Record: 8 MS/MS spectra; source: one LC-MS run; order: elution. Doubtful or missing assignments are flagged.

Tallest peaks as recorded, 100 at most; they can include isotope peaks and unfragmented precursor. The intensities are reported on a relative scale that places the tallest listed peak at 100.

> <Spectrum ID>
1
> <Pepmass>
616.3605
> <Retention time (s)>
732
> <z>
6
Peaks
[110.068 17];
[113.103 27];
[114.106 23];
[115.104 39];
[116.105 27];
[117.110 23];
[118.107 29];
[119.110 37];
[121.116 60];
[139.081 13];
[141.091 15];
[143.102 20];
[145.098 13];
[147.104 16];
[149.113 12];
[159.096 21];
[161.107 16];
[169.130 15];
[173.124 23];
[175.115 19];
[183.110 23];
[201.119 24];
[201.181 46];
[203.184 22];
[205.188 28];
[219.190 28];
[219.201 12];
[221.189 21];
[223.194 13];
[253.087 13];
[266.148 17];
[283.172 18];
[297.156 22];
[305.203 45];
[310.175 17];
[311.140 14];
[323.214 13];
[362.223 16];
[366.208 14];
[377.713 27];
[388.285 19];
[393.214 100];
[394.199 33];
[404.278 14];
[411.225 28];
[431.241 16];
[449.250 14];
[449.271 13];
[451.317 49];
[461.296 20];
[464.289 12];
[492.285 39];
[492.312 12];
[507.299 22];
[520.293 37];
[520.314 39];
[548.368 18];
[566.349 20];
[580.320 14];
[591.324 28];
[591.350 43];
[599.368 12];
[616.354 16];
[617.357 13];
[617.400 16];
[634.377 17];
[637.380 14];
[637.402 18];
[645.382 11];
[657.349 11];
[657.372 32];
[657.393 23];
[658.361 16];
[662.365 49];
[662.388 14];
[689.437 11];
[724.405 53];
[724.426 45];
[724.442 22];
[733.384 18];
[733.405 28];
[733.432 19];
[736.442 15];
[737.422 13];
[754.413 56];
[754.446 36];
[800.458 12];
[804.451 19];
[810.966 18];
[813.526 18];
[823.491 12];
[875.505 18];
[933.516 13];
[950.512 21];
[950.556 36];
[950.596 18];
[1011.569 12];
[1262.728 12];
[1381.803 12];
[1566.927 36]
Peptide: (+304.21)-GSAAAAAQQQK(+304.21)PPAQLPSK(+304.21)PVPPSQAVR (90%)
Bonds covered: 11 of 27 | Protein's organism: Arachis hypogaea
Marked peaks: tag reporter (113.103), tag reporter (114.106), tag reporter (115.104), tag reporter (116.105), tag reporter (117.110), tag reporter (118.107), tag reporter (119.110), tag reporter (121.116), y7++ (377.713), b2+ (449.271), a3+ (492.312), b3+ (520.293), b4+ (591.350), y6+ (657.372), b5+ (662.388), b6+ (733.405), y7+ (754.413), b7+ (804.451), b11++ (810.966), y9-NH3+ (933.516), y9+ (950.556), y12+ (1566.927)

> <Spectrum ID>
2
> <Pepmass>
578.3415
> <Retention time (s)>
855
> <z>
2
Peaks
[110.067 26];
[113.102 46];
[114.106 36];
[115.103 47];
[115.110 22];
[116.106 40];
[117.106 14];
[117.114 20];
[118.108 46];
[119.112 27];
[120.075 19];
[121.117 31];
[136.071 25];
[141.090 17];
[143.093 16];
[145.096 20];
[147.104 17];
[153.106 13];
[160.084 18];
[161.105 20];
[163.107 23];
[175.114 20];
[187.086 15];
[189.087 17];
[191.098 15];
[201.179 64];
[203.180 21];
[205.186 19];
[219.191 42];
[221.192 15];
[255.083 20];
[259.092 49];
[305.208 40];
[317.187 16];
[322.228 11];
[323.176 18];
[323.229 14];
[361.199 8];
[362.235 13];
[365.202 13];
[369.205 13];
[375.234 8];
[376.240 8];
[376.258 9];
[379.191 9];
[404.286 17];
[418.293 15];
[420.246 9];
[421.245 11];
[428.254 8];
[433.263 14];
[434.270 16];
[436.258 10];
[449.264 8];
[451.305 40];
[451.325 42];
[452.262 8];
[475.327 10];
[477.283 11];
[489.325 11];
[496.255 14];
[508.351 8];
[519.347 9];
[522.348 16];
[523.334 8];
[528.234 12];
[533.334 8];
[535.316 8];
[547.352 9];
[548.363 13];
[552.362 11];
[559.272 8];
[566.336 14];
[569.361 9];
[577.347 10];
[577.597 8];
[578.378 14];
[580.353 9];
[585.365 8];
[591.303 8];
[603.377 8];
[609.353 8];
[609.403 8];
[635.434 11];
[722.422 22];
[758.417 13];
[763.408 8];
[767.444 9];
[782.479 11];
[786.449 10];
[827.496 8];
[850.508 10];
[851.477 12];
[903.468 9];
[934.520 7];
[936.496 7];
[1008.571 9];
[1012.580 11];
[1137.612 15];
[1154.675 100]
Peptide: unassigned

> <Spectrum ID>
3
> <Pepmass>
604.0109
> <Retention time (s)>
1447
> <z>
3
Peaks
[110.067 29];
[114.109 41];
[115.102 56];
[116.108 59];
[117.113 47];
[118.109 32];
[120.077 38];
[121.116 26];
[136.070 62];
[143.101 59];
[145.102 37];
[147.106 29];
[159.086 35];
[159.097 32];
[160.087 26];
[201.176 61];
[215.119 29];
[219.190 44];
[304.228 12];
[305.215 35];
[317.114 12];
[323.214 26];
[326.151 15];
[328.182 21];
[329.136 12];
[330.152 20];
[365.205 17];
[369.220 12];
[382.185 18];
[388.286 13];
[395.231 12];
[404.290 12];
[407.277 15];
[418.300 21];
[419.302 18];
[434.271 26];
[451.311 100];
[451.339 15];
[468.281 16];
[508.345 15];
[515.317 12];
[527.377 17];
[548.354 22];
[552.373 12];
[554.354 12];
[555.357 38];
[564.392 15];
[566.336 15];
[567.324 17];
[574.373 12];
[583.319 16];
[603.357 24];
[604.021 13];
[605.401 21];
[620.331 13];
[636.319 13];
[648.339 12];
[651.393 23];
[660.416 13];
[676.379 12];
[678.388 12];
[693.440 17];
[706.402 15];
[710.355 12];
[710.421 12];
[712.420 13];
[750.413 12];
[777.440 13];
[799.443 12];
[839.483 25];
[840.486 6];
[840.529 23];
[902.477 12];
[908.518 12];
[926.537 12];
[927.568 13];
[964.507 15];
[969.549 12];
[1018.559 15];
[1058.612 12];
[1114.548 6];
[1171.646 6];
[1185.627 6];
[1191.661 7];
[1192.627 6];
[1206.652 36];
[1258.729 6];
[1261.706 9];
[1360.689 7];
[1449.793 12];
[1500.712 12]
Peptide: unknown

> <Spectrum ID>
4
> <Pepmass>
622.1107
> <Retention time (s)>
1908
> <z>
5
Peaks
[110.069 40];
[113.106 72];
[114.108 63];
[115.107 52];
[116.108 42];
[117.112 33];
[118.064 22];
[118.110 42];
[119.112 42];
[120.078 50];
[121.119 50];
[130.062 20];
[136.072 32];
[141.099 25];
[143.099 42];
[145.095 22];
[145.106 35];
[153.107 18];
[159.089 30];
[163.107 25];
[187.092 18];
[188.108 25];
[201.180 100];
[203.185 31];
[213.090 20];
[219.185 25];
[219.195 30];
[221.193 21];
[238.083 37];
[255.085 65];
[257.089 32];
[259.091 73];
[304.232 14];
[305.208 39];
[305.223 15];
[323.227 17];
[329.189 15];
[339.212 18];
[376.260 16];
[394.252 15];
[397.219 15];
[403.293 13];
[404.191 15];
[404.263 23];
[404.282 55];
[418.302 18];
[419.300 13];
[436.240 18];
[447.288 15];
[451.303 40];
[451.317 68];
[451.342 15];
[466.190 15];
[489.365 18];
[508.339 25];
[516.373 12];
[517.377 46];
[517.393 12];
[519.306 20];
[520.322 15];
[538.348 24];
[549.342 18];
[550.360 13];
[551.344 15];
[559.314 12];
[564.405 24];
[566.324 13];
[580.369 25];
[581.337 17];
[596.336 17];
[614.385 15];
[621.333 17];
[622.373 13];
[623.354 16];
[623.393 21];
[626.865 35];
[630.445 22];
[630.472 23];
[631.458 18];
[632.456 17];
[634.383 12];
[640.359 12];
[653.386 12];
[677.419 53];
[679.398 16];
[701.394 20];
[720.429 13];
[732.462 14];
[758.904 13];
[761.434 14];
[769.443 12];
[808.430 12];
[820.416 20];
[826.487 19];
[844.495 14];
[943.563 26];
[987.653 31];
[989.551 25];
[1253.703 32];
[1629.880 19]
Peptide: (+304.21)-VDWDK(+304.21)WVDEDDEVDEDGK(+304.21) (90%)
Bonds covered: 7 of 17 | Protein's organism: Arachis hypogaea
Marked peaks: tag reporter (113.106), tag reporter (114.108), tag reporter (115.107), tag reporter (116.108), tag reporter (117.112), tag reporter (118.110), tag reporter (119.112), tag reporter (121.119), Imm-W (159.089), b1+ (404.282), y1+ (451.317), y2+ (508.339), b2+ (519.306), b5++ (626.865), b7++ (769.443), b4+ (820.416)

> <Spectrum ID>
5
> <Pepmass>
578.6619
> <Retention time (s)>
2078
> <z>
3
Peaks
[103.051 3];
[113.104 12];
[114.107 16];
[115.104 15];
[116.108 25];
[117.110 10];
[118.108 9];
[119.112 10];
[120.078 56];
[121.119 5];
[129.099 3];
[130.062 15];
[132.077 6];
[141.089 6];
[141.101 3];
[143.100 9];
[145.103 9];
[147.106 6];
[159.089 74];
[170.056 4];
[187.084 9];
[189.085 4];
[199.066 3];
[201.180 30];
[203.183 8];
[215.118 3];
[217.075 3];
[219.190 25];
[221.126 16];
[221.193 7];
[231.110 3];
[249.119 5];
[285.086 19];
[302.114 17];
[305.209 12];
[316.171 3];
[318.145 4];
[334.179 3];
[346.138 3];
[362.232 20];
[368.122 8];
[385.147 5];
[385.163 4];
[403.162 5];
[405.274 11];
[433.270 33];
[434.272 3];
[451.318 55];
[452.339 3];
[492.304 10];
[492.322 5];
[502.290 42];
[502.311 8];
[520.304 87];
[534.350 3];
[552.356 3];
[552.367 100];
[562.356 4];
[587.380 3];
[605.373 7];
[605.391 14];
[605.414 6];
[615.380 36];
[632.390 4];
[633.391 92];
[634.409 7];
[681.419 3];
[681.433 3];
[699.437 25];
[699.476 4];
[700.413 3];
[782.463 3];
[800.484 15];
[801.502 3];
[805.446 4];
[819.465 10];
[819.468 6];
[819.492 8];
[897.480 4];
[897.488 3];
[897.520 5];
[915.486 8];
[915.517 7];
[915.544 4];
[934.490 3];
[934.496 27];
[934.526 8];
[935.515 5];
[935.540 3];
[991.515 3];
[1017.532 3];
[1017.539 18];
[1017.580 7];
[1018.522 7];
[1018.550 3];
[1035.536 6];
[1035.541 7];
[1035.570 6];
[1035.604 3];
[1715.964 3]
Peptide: (+304.21)-GASIWDTFTK(+304.21) (99%)
Bonds covered: 9 of 9
Marked peaks: tag reporter (113.104), tag reporter (114.107), tag reporter (115.104), tag reporter (116.108), tag reporter (117.110), tag reporter (118.108), tag reporter (119.112), tag reporter (121.119), internal WD (302.114), b1+ (362.232), internal WDT (403.162), a2+ (405.274), b2+ (433.270), b2+ isotope (434.272), y1+ (451.318), a3+ (492.304), b3-H2O+ (502.290), b3+ (520.304), y2-H2O+ (534.350), y2+ (552.367), a4+ (605.391), b4-H2O+ (615.380), b4+ (633.391), y3-H2O+ (681.419), y3+ (699.437), y4+ (800.484), b5+ (819.468), y5+ (915.517), b6+ (934.496), b7-H2O+ (1017.532), b7+ (1035.541)

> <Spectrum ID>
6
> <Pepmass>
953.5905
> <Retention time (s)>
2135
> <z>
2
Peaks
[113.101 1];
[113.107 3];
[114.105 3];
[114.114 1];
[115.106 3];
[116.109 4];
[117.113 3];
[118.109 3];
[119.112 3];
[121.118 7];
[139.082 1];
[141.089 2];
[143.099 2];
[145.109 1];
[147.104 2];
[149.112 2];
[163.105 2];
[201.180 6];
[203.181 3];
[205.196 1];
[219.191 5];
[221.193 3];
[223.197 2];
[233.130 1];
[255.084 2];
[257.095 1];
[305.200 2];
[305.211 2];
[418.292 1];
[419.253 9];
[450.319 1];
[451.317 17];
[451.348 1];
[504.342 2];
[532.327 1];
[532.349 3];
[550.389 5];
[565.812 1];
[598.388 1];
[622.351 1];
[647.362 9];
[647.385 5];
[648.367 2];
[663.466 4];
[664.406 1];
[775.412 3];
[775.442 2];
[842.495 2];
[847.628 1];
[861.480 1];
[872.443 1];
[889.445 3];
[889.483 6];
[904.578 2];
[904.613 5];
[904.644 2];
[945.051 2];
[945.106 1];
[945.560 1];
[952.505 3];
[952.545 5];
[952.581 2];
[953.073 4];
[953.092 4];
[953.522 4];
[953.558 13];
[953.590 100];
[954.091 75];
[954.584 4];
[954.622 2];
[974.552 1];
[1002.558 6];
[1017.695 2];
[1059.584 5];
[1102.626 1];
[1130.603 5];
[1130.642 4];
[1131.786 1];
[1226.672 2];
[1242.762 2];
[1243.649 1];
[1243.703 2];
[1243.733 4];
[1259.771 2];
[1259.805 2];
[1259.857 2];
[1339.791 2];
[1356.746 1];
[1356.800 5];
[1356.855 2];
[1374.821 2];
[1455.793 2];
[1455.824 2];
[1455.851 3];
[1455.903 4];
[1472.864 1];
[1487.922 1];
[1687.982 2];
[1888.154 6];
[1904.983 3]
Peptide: (+304.21)-NLDQNIGALLVK(+304.21) (99%)
Bonds covered: 11 of 11 | Protein's organism: Arachis hypogaea
Marked peaks: tag reporter (113.107), tag reporter (114.105), tag reporter (114.114), tag reporter (115.106), tag reporter (116.109), tag reporter (117.113), tag reporter (118.109), tag reporter (119.112), tag reporter (121.118), whole tag (305.211), b1+ (419.253), y1+ (451.317), a2+ (504.342), b2+ (532.349), y2+ (550.389), b3+ (647.362), b3+ isotope (648.367), y3+ (663.466), b4+ (775.412), b5-NH3+ (872.443), b5+ (889.483), y6+ (904.613), prec-NH3++ (945.051), prec-NH3++ isotope (945.560), a6+ (974.552), b6+ (1002.558), y7+ (1017.695), b7+ (1059.584), b8+ (1130.603), b9-NH3+ (1226.672), y9-NH3+ (1242.762), b9+ (1243.703), y9+ (1259.805), y10-H2O+ (1356.800), y10+ (1374.821), b11+ (1455.851), y11+ (1487.922)

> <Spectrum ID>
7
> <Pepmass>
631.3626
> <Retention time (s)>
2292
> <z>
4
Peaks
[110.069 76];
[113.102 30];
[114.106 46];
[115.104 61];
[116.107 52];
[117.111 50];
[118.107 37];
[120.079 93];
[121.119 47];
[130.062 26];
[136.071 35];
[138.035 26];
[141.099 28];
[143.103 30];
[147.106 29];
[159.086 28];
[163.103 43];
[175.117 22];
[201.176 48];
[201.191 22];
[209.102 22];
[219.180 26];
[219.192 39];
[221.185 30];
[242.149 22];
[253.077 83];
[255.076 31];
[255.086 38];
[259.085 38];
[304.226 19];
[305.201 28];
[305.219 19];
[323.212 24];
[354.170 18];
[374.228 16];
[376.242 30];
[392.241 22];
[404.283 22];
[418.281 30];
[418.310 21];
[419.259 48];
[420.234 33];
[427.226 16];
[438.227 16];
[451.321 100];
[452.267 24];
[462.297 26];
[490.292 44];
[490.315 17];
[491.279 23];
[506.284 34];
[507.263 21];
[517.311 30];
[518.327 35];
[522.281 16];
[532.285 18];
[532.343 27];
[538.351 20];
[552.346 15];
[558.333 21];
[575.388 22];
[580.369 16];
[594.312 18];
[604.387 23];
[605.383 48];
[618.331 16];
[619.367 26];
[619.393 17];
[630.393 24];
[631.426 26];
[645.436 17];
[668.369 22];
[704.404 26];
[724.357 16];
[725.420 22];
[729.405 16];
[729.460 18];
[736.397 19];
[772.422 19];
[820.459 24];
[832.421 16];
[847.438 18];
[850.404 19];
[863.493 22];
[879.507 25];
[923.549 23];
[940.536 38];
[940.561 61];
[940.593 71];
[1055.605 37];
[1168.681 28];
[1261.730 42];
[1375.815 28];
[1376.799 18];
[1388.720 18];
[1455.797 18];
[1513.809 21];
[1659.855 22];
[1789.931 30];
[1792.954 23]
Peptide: unassigned

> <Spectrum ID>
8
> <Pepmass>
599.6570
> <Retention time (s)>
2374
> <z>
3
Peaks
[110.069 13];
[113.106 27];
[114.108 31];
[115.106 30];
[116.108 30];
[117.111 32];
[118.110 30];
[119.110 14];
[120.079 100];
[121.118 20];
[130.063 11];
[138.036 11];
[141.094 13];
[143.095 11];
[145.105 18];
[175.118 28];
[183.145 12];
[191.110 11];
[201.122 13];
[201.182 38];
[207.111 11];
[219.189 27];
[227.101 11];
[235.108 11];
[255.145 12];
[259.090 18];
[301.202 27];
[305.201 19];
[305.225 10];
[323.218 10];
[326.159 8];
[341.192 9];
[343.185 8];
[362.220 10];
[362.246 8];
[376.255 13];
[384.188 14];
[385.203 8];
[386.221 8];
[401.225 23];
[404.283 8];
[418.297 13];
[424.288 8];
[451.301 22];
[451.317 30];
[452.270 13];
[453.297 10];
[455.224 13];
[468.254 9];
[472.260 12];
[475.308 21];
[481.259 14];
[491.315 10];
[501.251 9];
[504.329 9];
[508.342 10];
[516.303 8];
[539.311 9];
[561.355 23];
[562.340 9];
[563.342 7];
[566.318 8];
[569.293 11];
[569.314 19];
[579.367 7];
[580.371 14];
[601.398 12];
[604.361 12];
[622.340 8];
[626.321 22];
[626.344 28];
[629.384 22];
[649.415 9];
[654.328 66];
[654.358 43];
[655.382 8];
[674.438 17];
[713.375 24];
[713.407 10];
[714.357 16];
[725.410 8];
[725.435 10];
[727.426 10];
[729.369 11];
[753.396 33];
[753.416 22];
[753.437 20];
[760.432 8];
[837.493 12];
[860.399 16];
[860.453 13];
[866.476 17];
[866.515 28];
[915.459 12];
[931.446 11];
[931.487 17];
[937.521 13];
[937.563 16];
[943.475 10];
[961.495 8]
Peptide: (+304.21)-FSDVLAFSGPAPER (99%)
Bonds covered: 10 of 13
Marked peaks: tag reporter (113.106), tag reporter (114.108), tag reporter (115.106), tag reporter (116.108), tag reporter (117.111), tag reporter (118.110), tag reporter (119.110), tag reporter (121.118), y1+ (175.118), y3-NH3+ (384.188), a1+ (424.288), b1+ (452.270), y4-NH3+ (455.224), y4+ (472.260), b2+ (539.311), y5+ (569.314), y6+ (626.321), a3+ (626.344), b3+ (654.328), a4+ (725.410), b4+ (753.416), b5+ (866.476), y9+ (931.446), b6+ (937.521)

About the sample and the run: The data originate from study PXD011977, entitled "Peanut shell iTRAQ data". This one is from Arachis hypogaea. Protease for the digest: trypsin. Instrument used: TripleTOF 5600.